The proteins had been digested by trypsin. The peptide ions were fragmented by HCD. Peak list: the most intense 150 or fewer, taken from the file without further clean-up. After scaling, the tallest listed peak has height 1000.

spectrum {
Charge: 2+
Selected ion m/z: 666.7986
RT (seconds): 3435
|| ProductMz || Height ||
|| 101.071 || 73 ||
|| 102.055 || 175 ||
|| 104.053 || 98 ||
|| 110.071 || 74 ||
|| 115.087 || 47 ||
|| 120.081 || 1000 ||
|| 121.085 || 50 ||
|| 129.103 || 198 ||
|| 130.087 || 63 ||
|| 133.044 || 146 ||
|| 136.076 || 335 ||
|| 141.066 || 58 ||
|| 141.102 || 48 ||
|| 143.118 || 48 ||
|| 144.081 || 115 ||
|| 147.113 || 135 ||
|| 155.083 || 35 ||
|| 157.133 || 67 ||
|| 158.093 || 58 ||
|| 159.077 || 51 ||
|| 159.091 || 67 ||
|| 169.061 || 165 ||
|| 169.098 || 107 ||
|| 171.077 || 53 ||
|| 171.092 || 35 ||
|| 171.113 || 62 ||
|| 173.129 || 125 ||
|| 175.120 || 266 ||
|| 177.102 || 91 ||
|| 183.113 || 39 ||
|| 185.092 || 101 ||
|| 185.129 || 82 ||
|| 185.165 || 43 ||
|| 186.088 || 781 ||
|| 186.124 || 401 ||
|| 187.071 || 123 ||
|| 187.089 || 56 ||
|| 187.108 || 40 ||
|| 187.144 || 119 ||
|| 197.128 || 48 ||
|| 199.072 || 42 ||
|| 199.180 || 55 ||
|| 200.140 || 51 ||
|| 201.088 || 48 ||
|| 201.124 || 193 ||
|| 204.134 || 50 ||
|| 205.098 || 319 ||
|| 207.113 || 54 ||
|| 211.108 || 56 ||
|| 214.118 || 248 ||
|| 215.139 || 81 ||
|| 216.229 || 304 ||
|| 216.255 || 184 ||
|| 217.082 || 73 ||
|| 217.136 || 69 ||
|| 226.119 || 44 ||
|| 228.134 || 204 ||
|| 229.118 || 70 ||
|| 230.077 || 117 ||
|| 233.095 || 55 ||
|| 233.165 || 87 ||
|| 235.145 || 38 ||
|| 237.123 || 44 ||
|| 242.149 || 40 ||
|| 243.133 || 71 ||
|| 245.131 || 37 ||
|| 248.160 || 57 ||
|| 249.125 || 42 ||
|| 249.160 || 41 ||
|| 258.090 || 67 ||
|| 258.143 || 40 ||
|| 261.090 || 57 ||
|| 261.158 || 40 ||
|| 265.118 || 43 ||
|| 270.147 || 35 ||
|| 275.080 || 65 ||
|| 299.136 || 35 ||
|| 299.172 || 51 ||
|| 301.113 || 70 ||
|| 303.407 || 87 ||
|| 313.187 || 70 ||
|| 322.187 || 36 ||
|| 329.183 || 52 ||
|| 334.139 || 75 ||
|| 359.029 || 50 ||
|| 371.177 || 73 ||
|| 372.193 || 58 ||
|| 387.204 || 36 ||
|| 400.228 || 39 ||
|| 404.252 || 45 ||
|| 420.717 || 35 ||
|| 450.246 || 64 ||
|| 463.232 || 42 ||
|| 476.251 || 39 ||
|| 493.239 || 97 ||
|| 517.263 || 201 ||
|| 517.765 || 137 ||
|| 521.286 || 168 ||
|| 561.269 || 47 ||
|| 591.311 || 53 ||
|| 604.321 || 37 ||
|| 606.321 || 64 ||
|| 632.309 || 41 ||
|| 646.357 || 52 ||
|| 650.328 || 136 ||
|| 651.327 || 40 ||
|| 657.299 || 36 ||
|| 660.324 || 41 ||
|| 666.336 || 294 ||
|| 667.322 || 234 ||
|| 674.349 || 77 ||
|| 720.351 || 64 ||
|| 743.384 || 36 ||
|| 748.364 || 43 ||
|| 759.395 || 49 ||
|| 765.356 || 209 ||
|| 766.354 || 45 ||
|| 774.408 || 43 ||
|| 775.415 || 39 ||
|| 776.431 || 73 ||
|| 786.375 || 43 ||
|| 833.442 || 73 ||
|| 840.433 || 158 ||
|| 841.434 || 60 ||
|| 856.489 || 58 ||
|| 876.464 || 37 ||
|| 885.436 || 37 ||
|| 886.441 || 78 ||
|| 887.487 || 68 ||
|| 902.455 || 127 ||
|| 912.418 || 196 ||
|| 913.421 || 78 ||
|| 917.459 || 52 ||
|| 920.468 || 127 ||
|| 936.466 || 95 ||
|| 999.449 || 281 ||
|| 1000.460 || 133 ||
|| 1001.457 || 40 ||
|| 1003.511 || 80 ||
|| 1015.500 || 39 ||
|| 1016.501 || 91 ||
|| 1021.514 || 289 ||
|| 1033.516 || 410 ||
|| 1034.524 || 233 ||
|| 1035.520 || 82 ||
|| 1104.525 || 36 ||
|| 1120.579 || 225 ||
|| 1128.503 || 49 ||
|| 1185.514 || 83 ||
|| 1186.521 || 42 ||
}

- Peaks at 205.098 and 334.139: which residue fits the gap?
  A residue mass of 129.043, that of glutamate (E), matches the observed gap of 129.041.

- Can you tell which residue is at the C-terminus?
  Arginine [R].

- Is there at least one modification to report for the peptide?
  No modifications to list.

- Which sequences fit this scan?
  1) FGESFDEAQFR, 0.99

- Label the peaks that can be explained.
  101.071 -> Q immonium, 102.055 -> E immonium, 120.081 -> F immonium, 121.085 -> F immonium M+1, 158.093 -> y1-NH3, 175.120 -> y1, 177.102 -> a2, 205.098 -> b2, 322.187 -> y2, 334.139 -> b3, 450.246 -> y3, 521.286 -> y4, 632.309 -> y5-H2O, 650.328 -> y5, 651.327 -> y5 M+1, 765.356 -> y6, 766.354 -> y6 M+1, 912.418 -> y7, 913.421 -> y7 M+1, 999.449 -> y8, 1000.460 -> y8 M+1, 1001.457 -> y8 M+2, 1128.503 -> y9, 1185.514 -> y10, 1186.521 -> y10 M+1

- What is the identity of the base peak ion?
  It is F immonium at m/z 120.081: the immonium ion of phenylalanine.

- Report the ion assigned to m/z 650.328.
  m/z 650.328 represents y5, namely the last 5 residues (EAQFR), charge 1+.